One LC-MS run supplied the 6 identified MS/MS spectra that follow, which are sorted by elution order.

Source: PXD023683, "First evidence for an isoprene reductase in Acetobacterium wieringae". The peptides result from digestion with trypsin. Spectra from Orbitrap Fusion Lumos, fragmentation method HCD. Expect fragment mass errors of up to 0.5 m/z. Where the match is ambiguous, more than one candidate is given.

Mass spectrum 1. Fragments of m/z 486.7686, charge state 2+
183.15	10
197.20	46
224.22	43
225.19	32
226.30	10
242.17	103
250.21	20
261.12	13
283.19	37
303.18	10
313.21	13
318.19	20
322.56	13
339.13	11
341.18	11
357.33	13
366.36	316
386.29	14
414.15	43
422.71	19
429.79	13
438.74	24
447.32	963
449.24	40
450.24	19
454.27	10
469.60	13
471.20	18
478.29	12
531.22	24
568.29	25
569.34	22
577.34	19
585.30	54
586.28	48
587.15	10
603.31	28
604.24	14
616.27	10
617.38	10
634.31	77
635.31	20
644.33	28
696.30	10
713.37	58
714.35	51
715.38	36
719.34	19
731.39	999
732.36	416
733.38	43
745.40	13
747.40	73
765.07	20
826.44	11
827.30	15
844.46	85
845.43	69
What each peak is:
mz,ion
224.22,b2-H2O
242.17,b2
318.19,y3
366.36,y7^2
449.24,y4
634.31,y6
635.31,y6 isotope
713.37,y7-H2O
731.39,y7
732.36,y7 isotope
844.46,y8
Peptide: KLPGQMGNK [99%]
Precursor mass error: +0.4 ppm

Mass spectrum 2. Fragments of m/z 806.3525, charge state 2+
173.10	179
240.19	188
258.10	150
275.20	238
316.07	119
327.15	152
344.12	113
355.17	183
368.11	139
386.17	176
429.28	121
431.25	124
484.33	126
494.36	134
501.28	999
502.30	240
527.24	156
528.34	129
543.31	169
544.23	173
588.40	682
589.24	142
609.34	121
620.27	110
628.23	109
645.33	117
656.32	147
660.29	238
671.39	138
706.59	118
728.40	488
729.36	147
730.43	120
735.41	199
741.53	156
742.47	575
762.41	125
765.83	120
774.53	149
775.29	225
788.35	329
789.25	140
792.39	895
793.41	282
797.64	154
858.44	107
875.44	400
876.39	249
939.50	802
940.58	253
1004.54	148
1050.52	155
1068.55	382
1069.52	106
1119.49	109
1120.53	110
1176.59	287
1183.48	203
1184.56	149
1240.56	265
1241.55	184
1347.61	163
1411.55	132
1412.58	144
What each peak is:
mz,ion
173.10,a2
240.19,b3-H2O
258.10,b3
275.20,y2
355.17,b4-NH3
429.28,b5
501.28,y4
502.30,y4 isotope
527.24,b6-NH3
544.23,b6
588.40,y5
589.24,y5 isotope
645.33,a7
656.32,b7-NH3
706.59,y13^2
735.41,y6
792.39,y7
793.41,y7 isotope
797.64,p-H2O^2
939.50,y8
940.58,y8 isotope
1050.52,y9-H2O
1068.55,y9
1069.52,y9 isotope
1183.48,y10
1184.56,y10 isotope
1240.56,y11
1241.55,y11 isotope
1411.55,y13
1412.58,y13 isotope
Peptide: LSGNGDEFGM(ox)SPEQK [99%]
Precursor mass error: +1.4 ppm

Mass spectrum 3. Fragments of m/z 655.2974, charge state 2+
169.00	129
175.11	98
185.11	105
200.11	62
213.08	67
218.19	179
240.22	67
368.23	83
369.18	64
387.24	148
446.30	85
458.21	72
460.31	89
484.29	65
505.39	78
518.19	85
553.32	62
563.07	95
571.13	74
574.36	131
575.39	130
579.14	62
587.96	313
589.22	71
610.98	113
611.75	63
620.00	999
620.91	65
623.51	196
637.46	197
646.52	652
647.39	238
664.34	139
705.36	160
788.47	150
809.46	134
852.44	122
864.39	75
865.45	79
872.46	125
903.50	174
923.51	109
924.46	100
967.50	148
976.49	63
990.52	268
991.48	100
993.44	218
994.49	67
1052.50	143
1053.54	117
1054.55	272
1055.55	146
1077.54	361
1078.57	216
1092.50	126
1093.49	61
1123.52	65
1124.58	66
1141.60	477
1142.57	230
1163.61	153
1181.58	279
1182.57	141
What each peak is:
mz,ion
169.00,b2
175.11,y1
458.21,b5
460.31,y4
484.29,y8^2
574.36,y5
620.00,y11^2
646.52,p-H2O^2
705.36,y6
852.44,y7
967.50,y8
1054.55,y9
1055.55,y9 isotope
1123.52,y10-H2O
1124.58,y10-NH3
1141.60,y10
1142.57,y10 isotope
Peptide: APSSDM(ox)MNTLAR [85%] / APSSDMM(ox)NTLAR [15%]
Precursor mass error: +0.0 ppm

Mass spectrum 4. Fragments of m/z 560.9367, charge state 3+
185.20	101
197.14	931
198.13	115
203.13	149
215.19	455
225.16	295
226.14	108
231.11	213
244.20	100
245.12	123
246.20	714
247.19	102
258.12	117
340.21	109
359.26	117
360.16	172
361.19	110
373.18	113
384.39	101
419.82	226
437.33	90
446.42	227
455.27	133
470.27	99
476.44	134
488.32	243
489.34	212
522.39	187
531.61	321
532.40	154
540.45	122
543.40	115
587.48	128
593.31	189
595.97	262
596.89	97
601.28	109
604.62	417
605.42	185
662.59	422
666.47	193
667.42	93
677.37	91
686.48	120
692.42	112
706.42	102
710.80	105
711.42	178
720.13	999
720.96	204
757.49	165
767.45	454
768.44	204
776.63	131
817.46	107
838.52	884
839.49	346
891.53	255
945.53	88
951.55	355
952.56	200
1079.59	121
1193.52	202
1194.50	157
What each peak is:
mz,ion
215.19,a2
225.16,b2-H2O
246.20,y2
340.21,b3-H2O
384.39,y6^2
419.82,y7^2
455.27,b4-H2O
476.44,y8^2
489.34,y4
540.45,y9^2
595.97,y10-H2O^2
604.62,y10^2 or y5
662.59,y11^2
720.13,y12^2
767.45,y6
768.44,y6 isotope
776.63,y13^2
838.52,y7
839.49,y7 isotope
951.55,y8
952.56,y8 isotope
1079.59,y9
Peptide: ELDDEQIAYDKDVK [99%]
Precursor mass error: -0.4 ppm

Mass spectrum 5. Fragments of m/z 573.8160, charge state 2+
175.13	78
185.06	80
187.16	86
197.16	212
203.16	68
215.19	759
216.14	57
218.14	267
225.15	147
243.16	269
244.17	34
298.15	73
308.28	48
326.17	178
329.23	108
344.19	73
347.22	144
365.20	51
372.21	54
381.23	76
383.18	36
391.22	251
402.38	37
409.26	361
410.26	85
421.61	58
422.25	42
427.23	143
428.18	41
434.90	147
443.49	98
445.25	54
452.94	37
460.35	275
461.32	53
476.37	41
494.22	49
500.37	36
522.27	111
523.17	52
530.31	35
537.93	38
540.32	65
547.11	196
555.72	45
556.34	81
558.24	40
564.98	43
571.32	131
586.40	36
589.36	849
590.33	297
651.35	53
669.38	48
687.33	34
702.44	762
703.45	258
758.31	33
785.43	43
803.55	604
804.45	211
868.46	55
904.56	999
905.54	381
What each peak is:
mz,ion
215.19,a2
218.14,y2
225.15,b2-H2O
243.16,b2
326.17,b3-H2O
329.23,y3-H2O
344.19,b3
347.22,y3
402.38,y7^2
427.23,b4-H2O
428.18,b4-H2O isotope
445.25,b4
452.94,y8^2
460.35,y4
461.32,y4 isotope
530.31,a5
540.32,b5-H2O
558.24,b5
564.98,p-H2O^2
571.32,y5-H2O
589.36,y5
590.33,y5 isotope
669.38,b6-H2O
687.33,b6
702.44,y6
703.45,y6 isotope
785.43,y7-H2O
803.55,y7
804.45,y7 isotope
904.56,y8
905.54,y8 isotope
Peptide: ELTTIELEAK [99%]
Precursor mass error: -0.5 ppm

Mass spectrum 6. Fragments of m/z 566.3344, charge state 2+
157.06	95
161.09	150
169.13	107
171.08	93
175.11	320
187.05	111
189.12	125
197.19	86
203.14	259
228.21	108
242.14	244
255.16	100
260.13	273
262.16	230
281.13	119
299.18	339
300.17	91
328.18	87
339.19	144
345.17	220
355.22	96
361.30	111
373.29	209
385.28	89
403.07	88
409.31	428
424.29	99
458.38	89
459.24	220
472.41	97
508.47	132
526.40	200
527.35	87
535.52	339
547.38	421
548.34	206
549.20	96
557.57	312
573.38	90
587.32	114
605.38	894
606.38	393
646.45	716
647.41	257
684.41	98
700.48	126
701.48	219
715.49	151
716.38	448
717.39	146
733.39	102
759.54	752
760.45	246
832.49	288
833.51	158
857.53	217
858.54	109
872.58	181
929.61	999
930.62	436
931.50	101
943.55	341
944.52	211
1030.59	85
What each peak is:
mz,ion
175.11,a2
203.14,b2
242.14,b3-H2O
260.13,b3
345.17,a4
355.22,b4-H2O
361.30,y3
373.29,b4
458.38,a5
547.38,y5
548.34,y5 isotope
557.57,p-H2O^2
646.45,y6
647.41,y6 isotope
759.54,y7
760.45,y7 isotope
872.58,y8
929.61,y9
930.62,y9 isotope
1030.59,y10
Peptide: TTGLIVGETIK [99%]
Precursor mass error: -0.4 ppm